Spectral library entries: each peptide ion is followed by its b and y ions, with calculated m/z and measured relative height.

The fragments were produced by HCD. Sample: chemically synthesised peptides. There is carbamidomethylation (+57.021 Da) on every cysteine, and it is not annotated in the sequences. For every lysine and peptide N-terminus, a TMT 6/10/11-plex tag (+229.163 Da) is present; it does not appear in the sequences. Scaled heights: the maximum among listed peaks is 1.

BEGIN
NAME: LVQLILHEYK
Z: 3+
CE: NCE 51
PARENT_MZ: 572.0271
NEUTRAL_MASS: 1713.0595
              mass  RelativeIntensity                ion
========================================================
           343.254              0.500                 b1
           376.276              0.200                 y1
           403.224              0.010             y4(2+)
           442.323              0.600                 b2
           539.339              0.220                 y2
           570.381              1.000                 b3
           668.382              0.130                 y3
           683.465              0.330                 b4
           796.549              0.070                 b5
           805.441              0.030                 y4
           909.633              0.010                 b6
END

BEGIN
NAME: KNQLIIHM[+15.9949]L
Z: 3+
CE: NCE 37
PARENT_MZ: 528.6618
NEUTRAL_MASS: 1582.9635
              mass  RelativeIntensity                ion
========================================================
           279.137              0.070                 y2
           294.218              0.010             b1(2+)
           351.239              0.020             b2(2+)
           415.268              0.240             b3(2+)
           416.196              0.030                 y3
           471.810              0.610             b4(2+)
           528.352              1.000             b5(2+)
           584.895              0.640             b6(2+)
           653.424              0.030             b7(2+)
           829.530              0.010                 b3
           942.614              0.020                 b4
          1055.698              0.030                 b5
          1168.782              0.020                 b6
END

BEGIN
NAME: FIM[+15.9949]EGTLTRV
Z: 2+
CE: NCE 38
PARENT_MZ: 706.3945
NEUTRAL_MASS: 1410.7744
              mass  RelativeIntensity                ion
========================================================
           118.086              0.020                 y1
           274.187              0.160                 y2
           375.235              0.070                 y3
           377.239              1.000                 b1
           488.319              0.110                 y4
           490.323              0.470                 b2
           589.367              0.030                 y5
           637.358              0.080                 b3
           646.388              0.500                 y6
           766.401              0.030                 b4
           775.431              0.160                 y7
           823.422              0.050                 b5
           922.466              0.010                 y8
           924.470              0.100                 b6
          1035.550              0.030                 y9
          1037.554              0.030                 b7
END

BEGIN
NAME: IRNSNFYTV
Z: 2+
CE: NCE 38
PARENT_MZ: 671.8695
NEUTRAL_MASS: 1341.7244
              mass  RelativeIntensity                ion
========================================================
           118.086              0.107                 y1
           219.134              0.536                 y2
           343.254              0.393                 b1
           350.719              0.054             b4(2+)
           382.197              0.036                 y3
           407.740              0.607             b5(2+)
           481.274              1.000             b6(2+)
           499.355              0.054                 b2
           562.806              0.857             b7(2+)
           613.330              0.375             b8(2+)
           700.430              0.036                 b4
           814.473              0.322                 b5
           961.542              0.375                 b6
          1000.485              0.018                 y8
          1124.605              0.143                 b7
          1225.653              0.036                 b8
END

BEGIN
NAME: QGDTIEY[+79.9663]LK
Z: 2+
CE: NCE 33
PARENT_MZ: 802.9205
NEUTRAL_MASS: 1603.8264
              mass  RelativeIntensity                ion
========================================================
           358.229              0.460                 b1
           376.276              0.600                 y1
           415.250              0.110                 b2
           489.360              0.150                 y2
           530.277              1.000                 b3
           631.325              0.190                 b4
           732.389              0.230                 y3
           744.409              0.220                 b5
           861.432              0.130                 y4
           873.452              0.220                 b6
           974.516              0.090                 y5
          1075.564              0.350                 y6
          1116.481              0.120                 b7
          1190.591              0.020                 y7
          1229.565              0.100                 b8
          1247.612              0.240                 y8
END

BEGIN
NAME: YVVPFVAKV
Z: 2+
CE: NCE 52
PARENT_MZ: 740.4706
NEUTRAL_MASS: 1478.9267
              mass  RelativeIntensity                ion
========================================================
           393.234              1.000                 b1
           475.344              0.060                 y2
           492.302              0.330                 b2
           546.381              0.070                 y3
           591.370              0.090                 b3
           645.450              0.020                 y4
END

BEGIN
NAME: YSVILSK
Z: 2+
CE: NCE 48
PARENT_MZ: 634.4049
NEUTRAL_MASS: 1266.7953
              mass  RelativeIntensity                ion
========================================================
           376.276              0.520                 y1
           393.234              0.460                 b1
           463.308              0.420                 y2
           480.266              1.000                 b2
           576.392              0.280                 y3
           579.334              0.650                 b3
           689.476              0.130                 y4
           692.418              0.380                 b4
           805.502              0.060                 b5
           875.576              0.110                 y6
END

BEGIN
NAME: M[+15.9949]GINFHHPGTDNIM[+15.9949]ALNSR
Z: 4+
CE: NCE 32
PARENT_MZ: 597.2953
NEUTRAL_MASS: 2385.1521
              mass  RelativeIntensity                ion
========================================================
           175.119              0.050                 y1
           262.151              0.060                 y2
           354.179              0.110             y6(2+)
           376.194              0.250                 y3
           410.721              0.080             y7(2+)
           412.876              0.010             b9(3+)
           473.244              0.070             b6(2+)
           484.901              0.140            b11(3+)
           489.278              0.340                 y4
           522.916              0.420            b12(3+)
           541.774              0.200             b7(2+)
           547.311              0.030                 b3
           560.315              0.900                 y5
           560.610              0.070            b13(3+)
           590.300              0.020             b8(2+)
           604.290              0.040            y11(2+)
           609.622              0.050            b14(3+)
           618.811              0.020             b9(2+)
           652.817              0.010            y12(2+)
           661.354              0.030                 b4
           707.350              0.490                 y6
           726.848              0.170            b11(2+)
           783.870              1.000            b12(2+)
           808.422              0.080                 b5
           840.412              0.190            b13(2+)
           945.481              0.090                 b6
          1082.540              0.090                 b7
END

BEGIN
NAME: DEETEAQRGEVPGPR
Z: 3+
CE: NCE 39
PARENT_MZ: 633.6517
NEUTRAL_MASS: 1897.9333
              mass  RelativeIntensity                ion
========================================================
           175.119              0.318                 y1
           213.627              0.091             y4(2+)
           272.172              0.091                 y2
           329.193              0.091                 y3
           345.197              0.273                 b1
           426.246              0.773                 y4
           434.243              0.045             y8(2+)
           474.240              0.227                 b2
           498.273              0.045             y9(2+)
           525.314              0.500                 y5
           533.791              0.955            y10(2+)
           594.788              0.227             b8(2+)
           598.313              0.045            y11(2+)
           603.282              0.364                 b3
           623.299              0.045             b9(2+)
           648.836              0.364            y12(2+)
           654.357              0.091                 y6
           687.820              1.000            b10(2+)
           704.330              0.227                 b4
           711.378              0.455                 y7
           713.358              0.136            y13(2+)
           737.355              0.500            b11(2+)
           777.879              0.318            y14(2+)
           814.392              0.364            b13(2+)
           833.373              0.364                 b5
           862.918              0.136            b14(2+)
           904.410              0.136                 b6
END

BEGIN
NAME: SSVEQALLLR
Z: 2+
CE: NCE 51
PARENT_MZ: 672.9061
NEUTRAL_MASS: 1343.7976
              mass  RelativeIntensity                ion
========================================================
           175.119              0.970                 y1
           288.203              0.120                 y2
           317.202              0.310                 b1
           401.287              0.070                 y3
           404.234              0.660                 b2
           503.303              0.720                 b3
           514.371              0.050                 y4
           585.408              0.040                 y5
           632.345              1.000                 b4
           713.467              0.050                 y6
           760.404              0.660                 b5
           831.441              0.200                 b6
           842.509              0.020                 y7
           944.525              0.010                 b7
          1028.610              0.010                 y9
END

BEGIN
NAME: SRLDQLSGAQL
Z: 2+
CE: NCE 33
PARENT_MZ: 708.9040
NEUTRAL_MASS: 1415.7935
              mass  RelativeIntensity                ion
========================================================
           132.102              0.020                 y1
           260.160              0.120                 y2
           317.202              0.050                 b1
           331.198              0.020                 y3
           415.240              0.050             b5(2+)
           471.782              0.070             b6(2+)
           473.303              0.020                 b2
           475.251              0.030                 y5
           515.298              0.090             b7(2+)
           543.809              0.170             b8(2+)
           579.327              0.360             b9(2+)
           586.387              0.010                 b3
           588.335              0.060                 y6
           643.357              1.000            b10(2+)
           701.414              0.290                 b4
           716.394              0.050                 y7
           829.473              0.040                 b5
           942.557              0.050                 b6
          1029.589              0.040                 b7
          1086.610              0.040                 b8
          1157.648              0.120                 b9
END

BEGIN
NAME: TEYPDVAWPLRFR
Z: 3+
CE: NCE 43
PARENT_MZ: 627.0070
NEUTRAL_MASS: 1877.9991
              mass  RelativeIntensity                ion
========================================================
           175.119              0.420                 y1
           239.648              0.010             y3(2+)
           296.190              0.010             y4(2+)
           322.187              0.250                 y2
           331.218              0.220                 b1
           344.716              0.370             y5(2+)
           437.756              0.130             y6(2+)
           460.260              0.900                 b2
           473.275              0.070             y7(2+)
           478.288              0.040                 y3
           522.809              0.500             y8(2+)
           580.322              0.020             y9(2+)
           591.373              0.040                 y4
           623.324              0.790                 b3
           628.849              0.100            y10(2+)
           688.425              0.340                 y5
           710.380              0.060            y11(2+)
           720.377              0.020                 b4
           774.902              0.020            y12(2+)
           779.417              0.010            b11(2+)
           835.404              1.000                 b5
           874.505              0.060                 y6
           934.472              0.160                 b6
           945.542              0.040                 y7
          1005.509              0.110                 b7
          1044.610              0.020                 y8
          1159.637              0.010                 y9
          1256.690              0.030                y10
END

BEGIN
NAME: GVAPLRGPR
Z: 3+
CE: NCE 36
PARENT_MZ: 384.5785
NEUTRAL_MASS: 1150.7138
              mass  RelativeIntensity                ion
========================================================
           136.589              0.020             y2(2+)
           165.100              0.020             y3(2+)
           175.119              0.760                 y1
           243.151              0.020             y4(2+)
           272.172              0.170                 y2
           287.192              0.250                 b1
           329.193              0.340                 y3
           348.219              0.080             y6(2+)
           383.738              0.090             y7(2+)
           386.260              0.720                 b2
           412.271              0.040             b6(2+)
           433.272              0.080             y8(2+)
           440.782              0.040             b7(2+)
           457.297              1.000                 b3
           485.294              0.030                 y4
           554.350              0.030                 b4
           667.434              0.050                 b5
           695.431              0.070                 y6
           766.468              0.030                 y7
END